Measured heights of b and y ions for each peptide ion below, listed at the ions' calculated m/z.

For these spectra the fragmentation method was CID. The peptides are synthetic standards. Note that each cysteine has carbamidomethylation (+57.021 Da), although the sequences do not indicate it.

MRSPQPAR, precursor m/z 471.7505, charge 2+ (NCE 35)
175.119 43 y_1+
236.137 1 y_4++
246.156 9 y_2+
288.149 32 b_2+
328.180 4 y_6++
343.209 46 y_3+
349.176 5 b_6++
375.181 23 b_3+
406.230 19 y_7++
568.320 67 y_5+
600.292 61 b_5+
655.352 100 y_6+
697.345 4 b_6+
768.382 62 b_7+
811.453 4 y_7+

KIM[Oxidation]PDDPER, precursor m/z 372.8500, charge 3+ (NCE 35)
175.119 9 y_1+
195.114 2 b_3++
201.111 61 y_3++
242.186 8 b_2+
258.624 19 y_4++
301.154 55 b_5++
304.162 16 y_2+
316.138 3 y_5++
358.668 46 b_6++
364.664 64 y_6++
389.222 100 b_3+
401.214 95 y_3+
407.194 3 b_7++
438.182 12 y_7++
471.715 5 b_8++
486.274 4 b_4+
494.724 5 y_8++
516.241 66 y_4+
601.301 7 b_5+
631.268 1 y_5+
716.328 20 b_6+
728.321 1 y_6+

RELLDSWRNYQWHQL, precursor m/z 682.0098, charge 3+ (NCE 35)
199.113 1 y_3++
260.160 4 y_2+
286.151 1 b_2+
292.153 1 y_4++
314.177 1 b_5++
356.182 1 y_5++
357.693 1 b_6++
397.219 6 y_3+
399.235 3 b_3+
512.319 3 b_4+
528.783 6 b_8++
572.786 4 y_8++
583.299 15 y_4+
627.346 41 b_5+
667.336 11 b_10++
709.342 33 y_10++
711.357 2 y_5+
714.378 4 b_6+
731.365 26 b_11++
823.397 3 y_12++
824.405 38 b_12++
874.421 3 y_6+
879.939 8 y_13++
892.934 100 b_13++
900.457 4 b_7+
944.460 3 y_14++
956.964 3 b_14++
988.464 5 y_7+
1056.558 1 b_8+
1144.565 1 y_8+
1170.601 1 b_9+
1417.676 1 y_10+

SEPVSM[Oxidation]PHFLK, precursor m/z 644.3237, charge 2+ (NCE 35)
217.082 1 b_2+
260.197 1 y_2+
314.135 1 b_3+
407.265 2 y_3+
413.203 1 b_4+
438.226 1 y_7++
441.195 1 b_8++
487.760 1 y_8++
500.235 1 b_5+
536.286 100 y_9++
544.324 1 y_4+
571.271 1 b_10++
600.808 1 y_10++
647.271 1 b_6+
744.323 1 b_7+
788.412 2 y_6+
875.444 7 y_7+
881.382 1 b_8+
974.513 1 y_8+
1028.451 2 b_9+
1071.566 7 y_9+
1141.535 2 b_10+

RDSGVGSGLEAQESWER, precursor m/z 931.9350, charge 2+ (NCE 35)
272.135 11 b_2+
304.162 3 y_2+
358.670 9 b_8++
359.167 4 b_3+
415.212 1 b_9++
416.189 5 b_4+
490.241 12 y_3+
515.252 14 b_11++
515.257 14 b_5+
572.279 7 b_6+
574.273 10 y_9++
577.273 68 y_4+
579.281 10 b_12++
646.299 5 y_11++
659.311 15 b_7+
687.318 14 b_14++
706.315 15 y_5+
716.332 10 b_8+
724.344 5 y_13++
780.358 1 b_15++
796.371 89 y_15++
829.416 24 b_9+
834.374 8 y_6+
844.879 7 b_16++
853.884 5 y_16++
905.411 100 y_7+
958.459 65 b_10+
1029.496 14 b_11+
1034.454 5 y_8+
1147.538 6 y_9+
1157.555 31 b_12+
1204.559 13 y_10+
1286.597 65 b_13+
1291.591 12 y_11+
1348.613 20 y_12+
1373.629 15 b_14+
1447.681 1 y_13+
1504.703 10 y_14+
1559.708 2 b_15+
1591.735 63 y_15+
1688.751 37 b_16+
1706.762 12 y_16+

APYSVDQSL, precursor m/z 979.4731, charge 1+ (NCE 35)
332.160 6 b_3+
347.193 4 y_3+
419.193 15 b_4+
462.219 6 y_4+
518.261 32 b_5+
561.288 5 y_5+
633.288 100 b_6+
648.320 23 y_6+
761.346 93 b_7+
811.383 13 y_7+
848.378 71 b_8+
908.436 15 y_8+

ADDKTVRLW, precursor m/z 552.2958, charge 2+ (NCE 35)
187.071 2 b_2+
205.097 5 y_1+
266.124 1 b_5++
287.179 1 y_4++
302.098 4 b_3+
318.181 4 y_2+
337.703 1 y_5++
393.709 13 b_7++
401.750 20 y_6++
430.193 4 b_4+
450.251 22 b_8++
459.264 100 y_7++
474.282 14 y_3+
516.777 8 y_8++
531.241 7 b_5+
573.351 26 y_4+
630.309 3 b_6+
674.398 68 y_5+
786.410 7 b_7+
802.493 5 y_6+
899.495 7 b_8+
917.520 3 y_7+
1032.547 1 y_8+

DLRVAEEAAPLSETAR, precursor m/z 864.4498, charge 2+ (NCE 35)
246.156 1 y_2+
347.204 1 y_3+
385.219 1 b_3+
458.248 1 y_9++
476.246 1 y_4+
478.246 1 b_9++
484.288 1 b_4+
555.325 1 b_5+
563.278 1 y_5+
583.314 1 b_11++
587.291 1 y_11++
626.830 1 b_12++
672.344 1 y_13++
676.362 1 y_6+
684.367 3 b_6+
691.352 1 b_13++
741.875 1 b_14++
750.394 2 y_14++
773.415 4 y_7+
806.936 100 y_15++
813.410 3 b_7+
844.452 2 y_8+
884.447 1 b_8+
915.489 5 y_9+
955.484 4 b_9+
1044.532 4 y_10+
1052.537 1 b_10+
1165.621 1 b_11+
1173.575 1 y_11+
1244.612 2 y_12+
1252.653 1 b_12+
1343.680 2 y_13+
1381.696 2 b_13+
1482.743 1 b_14+
1553.781 1 b_15+

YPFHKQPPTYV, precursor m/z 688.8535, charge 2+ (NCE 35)
261.123 4 b_2+
281.150 5 y_2+
337.176 1 b_5++
382.197 2 y_3+
401.206 1 b_6++
408.192 4 b_3+
449.732 1 b_7++
479.250 8 y_4+
485.261 17 y_8++
498.259 2 b_8++
545.251 14 b_4+
548.782 20 b_9++
558.795 24 y_9++
576.303 100 y_5+
607.322 24 y_10++
630.314 79 b_10++
673.346 12 b_5+
704.361 2 y_6+
801.404 29 b_6+
832.456 23 y_7+
898.457 5 b_7+
969.515 21 y_8+
995.510 1 b_8+
1096.557 4 b_9+
1116.584 10 y_9+
1213.636 1 y_10+
1259.621 1 b_10+

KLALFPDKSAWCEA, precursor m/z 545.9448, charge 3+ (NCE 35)
157.115 1 b_3++
213.657 1 b_4++
219.098 3 y_2+
242.186 1 b_2+
287.192 1 b_5++
313.223 1 b_3+
335.718 1 b_6++
379.128 11 y_3+
393.231 1 b_7++
426.189 5 y_7++
426.307 5 b_4+
457.279 2 b_8++
483.703 1 y_8++
500.795 3 b_9++
532.229 6 y_9++
536.313 10 b_10++
565.208 6 y_4+
573.376 15 b_5+
605.763 1 y_10++
629.353 51 b_11++
636.245 1 y_5+
662.306 1 y_11++
670.429 1 b_6+
697.824 1 y_12++
709.368 59 b_12++
723.277 2 y_6+
754.366 1 y_13++
773.890 100 b_13++
785.456 1 b_7+
851.372 1 y_7+
913.551 1 b_8+
966.399 1 y_8+
1000.583 1 b_9+
1063.451 1 y_9+
1071.620 1 b_10+

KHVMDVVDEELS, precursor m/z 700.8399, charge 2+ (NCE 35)
219.134 1 y_2+
266.161 1 b_2+
348.177 1 y_3+
365.230 2 b_3+
405.221 1 b_7++
462.734 1 b_8++
477.219 1 y_4+
496.270 2 b_4+
527.255 2 b_9++
591.777 33 b_10++
592.246 33 y_5+
611.297 3 b_5+
636.792 1 y_11++
648.319 100 b_11++
710.365 4 b_6+
790.383 1 y_7+
809.434 11 b_7+
905.410 1 y_8+
924.461 5 b_8+
1036.450 1 y_9+
1053.503 4 b_9+
1135.519 1 y_10+
1182.546 11 b_10+
1272.578 1 y_11+
1295.630 1 b_11+